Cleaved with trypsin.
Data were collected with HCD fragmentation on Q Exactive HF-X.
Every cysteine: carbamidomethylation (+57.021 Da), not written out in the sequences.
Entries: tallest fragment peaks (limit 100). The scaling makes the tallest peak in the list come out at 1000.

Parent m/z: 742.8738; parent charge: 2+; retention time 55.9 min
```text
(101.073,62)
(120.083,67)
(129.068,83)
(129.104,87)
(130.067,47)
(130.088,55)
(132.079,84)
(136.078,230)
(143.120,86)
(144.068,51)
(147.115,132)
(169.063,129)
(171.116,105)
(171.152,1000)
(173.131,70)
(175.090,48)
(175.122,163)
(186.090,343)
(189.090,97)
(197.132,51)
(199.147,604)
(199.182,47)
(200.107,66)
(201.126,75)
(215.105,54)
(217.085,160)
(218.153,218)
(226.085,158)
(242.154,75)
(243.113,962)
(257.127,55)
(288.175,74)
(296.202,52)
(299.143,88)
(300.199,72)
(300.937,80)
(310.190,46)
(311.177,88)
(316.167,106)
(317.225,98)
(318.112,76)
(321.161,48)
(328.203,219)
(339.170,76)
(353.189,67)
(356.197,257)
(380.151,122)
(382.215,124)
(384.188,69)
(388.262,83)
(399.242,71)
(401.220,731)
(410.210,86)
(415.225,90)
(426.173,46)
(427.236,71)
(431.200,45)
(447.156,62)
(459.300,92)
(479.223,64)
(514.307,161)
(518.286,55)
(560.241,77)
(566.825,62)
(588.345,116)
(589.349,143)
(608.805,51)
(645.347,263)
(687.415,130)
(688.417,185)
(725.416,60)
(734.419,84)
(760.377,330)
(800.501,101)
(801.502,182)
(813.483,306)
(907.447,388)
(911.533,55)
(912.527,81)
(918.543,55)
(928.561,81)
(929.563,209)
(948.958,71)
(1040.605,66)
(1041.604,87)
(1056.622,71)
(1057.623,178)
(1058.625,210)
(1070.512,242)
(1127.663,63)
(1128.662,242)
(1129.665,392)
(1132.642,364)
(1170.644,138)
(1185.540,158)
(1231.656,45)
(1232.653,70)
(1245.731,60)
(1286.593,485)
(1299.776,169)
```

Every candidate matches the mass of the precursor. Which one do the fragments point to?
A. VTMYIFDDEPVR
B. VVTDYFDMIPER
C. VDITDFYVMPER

The answer is B.

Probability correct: 90%
Peak identities:
mz,ion
171.152,a2
401.220,y3
199.147,b2
1286.593,y10
907.447,y7
760.377,y6
645.347,y5
1070.512,y8
136.078,imm Y
175.122,y1
514.307,y4
1185.540,y9
380.151,TDY internal
415.225,b4
300.199,b3
120.083,imm F
479.223,VTDY internal
426.173,DYF internal
Likely co-fragmented peptide: GQGLAQQLVEAAVAK, 2+, precursor 741.93. Ions: y1 147.115, b2 186.090, y2 218.153, b3 243.113, y3 317.225, b4 356.197, y4 388.262, b5 427.236, y5 459.300, y6 588.345, y7 687.415, y8 800.501, y9 928.561, y10 1056.622, y11 1127.663